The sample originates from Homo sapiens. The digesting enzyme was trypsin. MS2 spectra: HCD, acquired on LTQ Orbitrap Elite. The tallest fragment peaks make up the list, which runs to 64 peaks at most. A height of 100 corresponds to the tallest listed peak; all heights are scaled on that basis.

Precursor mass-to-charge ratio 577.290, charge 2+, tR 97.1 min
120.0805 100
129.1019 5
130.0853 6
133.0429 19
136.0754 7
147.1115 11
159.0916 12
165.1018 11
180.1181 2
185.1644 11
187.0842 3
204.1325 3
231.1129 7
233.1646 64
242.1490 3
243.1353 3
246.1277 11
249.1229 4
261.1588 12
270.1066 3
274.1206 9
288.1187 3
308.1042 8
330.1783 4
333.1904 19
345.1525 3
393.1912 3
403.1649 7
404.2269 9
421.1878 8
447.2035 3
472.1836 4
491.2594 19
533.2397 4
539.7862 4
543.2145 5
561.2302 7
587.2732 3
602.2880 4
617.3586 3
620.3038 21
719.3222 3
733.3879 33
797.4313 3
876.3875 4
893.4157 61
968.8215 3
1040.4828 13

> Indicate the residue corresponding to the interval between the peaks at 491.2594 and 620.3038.
The difference is 129.0444, which corresponds to glutamate (E), residue mass 129.0426.

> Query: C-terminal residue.
K (lysine).

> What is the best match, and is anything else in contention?
1. LFC[Carbamidomethyl]LESAWK (99%)

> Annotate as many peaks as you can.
{"120.08": "imm. F", "129.10": "y(1)-H2O", "130.09": "y(1)-NH3", "133.04": "imm. C(cam)", "147.11": "y(1)", "159.09": "imm. W", "233.16": "a(2)", "243.14": "internal LE", "246.13": "internal C[Carbamidomethyl]L-CO", "261.16": "b(2)", "270.11": "internal ESA-H2O", "274.12": "internal C[Carbamidomethyl]L", "288.12": "internal ESA", "308.10": "internal FC[Carbamidomethyl]", "333.19": "y(2)", "345.15": "internal SAW", "393.19": "a(3)", "403.16": "internal C[Carbamidomethyl]LE", "404.23": "y(3)", "421.19": "b(3)", "491.26": "y(4)", "602.29": "y(5)-H2O", "620.30": "y(5)", "733.39": "y(6)", "876.39": "y(7)-NH3", "893.42": "y(7)", "1040.48": "y(8)"}

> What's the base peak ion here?
The peak at m/z 120.0805 comes from imm. F, that is, the immonium ion of phenylalanine.

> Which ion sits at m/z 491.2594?
m/z 491.2594 is labelled y(4), which refers to the last 4 residues (SAWK), charge 1+.

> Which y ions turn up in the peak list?
y1, y2, y3, y4, y5, y6, y7 and y8.